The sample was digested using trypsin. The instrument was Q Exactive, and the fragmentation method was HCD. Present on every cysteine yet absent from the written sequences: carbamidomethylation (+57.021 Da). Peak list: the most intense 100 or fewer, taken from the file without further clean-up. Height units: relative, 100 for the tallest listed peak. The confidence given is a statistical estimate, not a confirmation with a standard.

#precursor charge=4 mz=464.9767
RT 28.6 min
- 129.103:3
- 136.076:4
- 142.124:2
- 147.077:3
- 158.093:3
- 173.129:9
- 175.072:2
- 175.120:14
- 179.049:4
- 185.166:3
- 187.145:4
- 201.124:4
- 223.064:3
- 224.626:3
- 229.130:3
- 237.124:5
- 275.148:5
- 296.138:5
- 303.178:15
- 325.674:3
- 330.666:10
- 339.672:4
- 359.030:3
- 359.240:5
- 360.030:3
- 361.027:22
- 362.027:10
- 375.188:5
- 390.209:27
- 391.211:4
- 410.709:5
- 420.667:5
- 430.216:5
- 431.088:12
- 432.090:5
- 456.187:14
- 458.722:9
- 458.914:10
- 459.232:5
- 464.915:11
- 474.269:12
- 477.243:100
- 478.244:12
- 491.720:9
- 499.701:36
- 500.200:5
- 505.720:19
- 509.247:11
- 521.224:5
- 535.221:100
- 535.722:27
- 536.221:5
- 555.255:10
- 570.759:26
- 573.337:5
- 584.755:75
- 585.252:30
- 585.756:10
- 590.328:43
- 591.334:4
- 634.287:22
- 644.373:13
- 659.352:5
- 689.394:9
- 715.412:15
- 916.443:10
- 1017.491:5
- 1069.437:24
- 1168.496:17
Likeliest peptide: SAHGDSRDGDAVVISSGAR
Estimated confidence: very strong, 99%
Molecular formula: C73H121N27O30; Theoretical neutral mass: 1855.8773 Da; Precursor error: +0.2 ppm; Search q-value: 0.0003
Ions assigned: 477.243 = y5, 535.221 = b11++, 584.755 = b12++, 590.328 = y6, 499.701 = b10++, 585.252 = b12++ isotope, 390.209 = y4, 535.722 = b11++ isotope, 1069.437 = b11, 634.287 = b13++, 1168.496 = b12, 303.178 = y3, 175.120 = y1, 478.244 = y5 isotope, 585.756 = b12++ 2nd isotope, 173.129 = internal IS-CO, 689.394 = y7, 500.200 = b10++ isotope, 536.221 = b11++ 2nd isotope, 459.232 = y5-H2O, 296.138 = b3, 591.334 = y6 isotope, 391.211 = y4 isotope, 201.124 = internal IS, 229.130 = y2-NH3, 147.077 = internal SS-CO, 158.093 = y1-NH3, 175.072 = internal SS